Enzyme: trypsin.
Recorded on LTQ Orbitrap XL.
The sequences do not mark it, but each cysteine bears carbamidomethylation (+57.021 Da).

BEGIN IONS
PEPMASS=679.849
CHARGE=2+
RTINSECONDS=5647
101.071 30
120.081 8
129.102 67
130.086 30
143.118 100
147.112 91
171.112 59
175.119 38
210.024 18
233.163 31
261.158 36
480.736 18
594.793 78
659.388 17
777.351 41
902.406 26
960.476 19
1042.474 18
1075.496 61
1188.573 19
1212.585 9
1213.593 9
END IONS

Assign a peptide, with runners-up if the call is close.
GILDADDARDAVK (99%)

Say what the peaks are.
m/z 143.118: a2
m/z 147.112: y1
m/z 594.793: y11 2+
m/z 129.102: y1-H2O
m/z 1075.496: y10
m/z 171.112: b2
m/z 130.086: y1-NH3
m/z 1188.573: y11
m/z 960.476: y9
m/z 480.736: y9 2+
m/z 1042.474: b10
m/z 659.388: y6
m/z 1212.585: b12
m/z 1213.593: b12 M+1